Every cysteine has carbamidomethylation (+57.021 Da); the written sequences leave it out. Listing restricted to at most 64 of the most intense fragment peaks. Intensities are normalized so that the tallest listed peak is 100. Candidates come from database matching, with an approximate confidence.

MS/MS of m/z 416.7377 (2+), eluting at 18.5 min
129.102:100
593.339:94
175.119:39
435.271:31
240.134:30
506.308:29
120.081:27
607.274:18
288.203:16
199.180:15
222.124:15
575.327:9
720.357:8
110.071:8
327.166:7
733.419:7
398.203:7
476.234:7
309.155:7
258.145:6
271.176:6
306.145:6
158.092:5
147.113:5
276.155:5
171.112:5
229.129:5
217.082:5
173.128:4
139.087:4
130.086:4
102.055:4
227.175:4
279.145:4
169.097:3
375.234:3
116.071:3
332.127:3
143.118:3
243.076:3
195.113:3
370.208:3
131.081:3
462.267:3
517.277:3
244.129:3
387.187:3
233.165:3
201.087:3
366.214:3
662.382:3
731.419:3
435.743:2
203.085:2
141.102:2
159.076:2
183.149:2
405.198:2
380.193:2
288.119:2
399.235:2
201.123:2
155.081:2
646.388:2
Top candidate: [Gln->pyro-Glu]-QKSAFIR - 0.99
Calculated mass: 831.4603 Da; Precursor mass error: +0.7 ppm; Share of listed intensity explained: 54%; Bond coverage: 5 of 6; Taxon: Homo sapiens; Measured neutral mass: 831.461 Da; Residues whose order the peaks leave open: Q1-K2
Peak identities: y1 (175.119); y2 (288.203); y3 (435.271); y4 (506.308); y5 (593.339); b2 (240.134); b3 (327.166); b4 (398.203); y1-NH3 (158.092); y2-NH3 (271.176); y5-H2O (575.327); b2-H2O (222.124); b3-H2O (309.155); b4-H2O (380.193); a4 (370.208); internal SA-CO (131.081); internal SA (159.076); internal SAF (306.145); imm. F (120.081)

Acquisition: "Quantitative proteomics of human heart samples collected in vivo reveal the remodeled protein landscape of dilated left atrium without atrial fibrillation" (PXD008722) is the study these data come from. The material is from Homo sapiens. The proteins underwent trypsin digestion. Spectra were acquired by HCD fragmentation; the instrument was Q Exactive.